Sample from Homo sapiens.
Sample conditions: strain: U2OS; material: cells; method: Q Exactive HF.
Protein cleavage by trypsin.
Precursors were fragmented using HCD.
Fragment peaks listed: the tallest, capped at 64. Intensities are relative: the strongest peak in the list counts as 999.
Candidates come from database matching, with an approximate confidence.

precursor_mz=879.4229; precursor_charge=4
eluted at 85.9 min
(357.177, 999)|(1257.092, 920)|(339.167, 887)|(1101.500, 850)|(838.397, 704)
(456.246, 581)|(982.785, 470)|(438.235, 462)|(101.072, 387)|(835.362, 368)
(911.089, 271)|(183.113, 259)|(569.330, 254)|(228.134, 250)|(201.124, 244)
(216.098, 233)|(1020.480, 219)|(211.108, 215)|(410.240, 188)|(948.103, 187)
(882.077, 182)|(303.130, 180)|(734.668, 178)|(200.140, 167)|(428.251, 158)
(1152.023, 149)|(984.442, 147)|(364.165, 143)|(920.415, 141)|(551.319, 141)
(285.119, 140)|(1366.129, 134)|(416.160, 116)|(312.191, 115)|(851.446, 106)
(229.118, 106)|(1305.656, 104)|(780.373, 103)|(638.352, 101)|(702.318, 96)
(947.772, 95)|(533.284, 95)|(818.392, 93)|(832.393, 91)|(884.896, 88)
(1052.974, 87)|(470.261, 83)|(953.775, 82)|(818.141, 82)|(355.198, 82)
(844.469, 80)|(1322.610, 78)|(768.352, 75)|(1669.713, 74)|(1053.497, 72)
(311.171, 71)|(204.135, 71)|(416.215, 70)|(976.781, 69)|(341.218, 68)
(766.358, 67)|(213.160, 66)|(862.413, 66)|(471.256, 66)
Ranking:
- EVQVLSQSMPLTPHQAVPSGERPYMC[Carbamidomethyl]VEC[Carbamidomethyl]GK, firm
Modifications: carbamidomethylation on C26 and carbamidomethylation on C29 | Molecular formula: C149H240N42O48S4 | Calculated mass: 3513.6513 Da | Matched intensity: 86% | Backbone bonds with an ion: 17 of 30 | Taxon: Homo sapiens | Order not shown by the fragments: E1-V2, P10-L11, P18-E28, G30-K31
Fragment matches: immonium Q 101.072, VQ-CO internal 200.140, a2 201.124, y2 204.135, b2-H2O 211.108, VL internal 213.160, SQ internal 216.098, VQ internal 228.134, b2 229.118, SQS-H2O internal 285.119, SQS internal 303.130, PLT internal 312.191, b3-H2O 339.167, QVL internal 341.218, AVPS internal 355.198, b3 357.177, y3 364.165, LSQS internal 416.215, a4 428.251, b4-H2O 438.235, b4 456.246, PHQAV internal 533.284, b5-H2O 551.319, b5 569.330, b6-H2O 638.352, y18^3 702.318, y19^3 734.668, y20^3 768.352, y14^2 835.362, y22^3 838.397, y23^3 882.077, y15^2 884.896, y24^3 911.089, y16^2 920.415, y25^3 953.775, y26^3 982.785, y17^2 984.442, y27^3 1020.480, y18^2 1052.974, y28^3 1053.497, y19^2 1101.500, y20^2 1152.023, y22^2 1257.092, y23^2 1322.610, y24^2 1366.129, y14 1669.713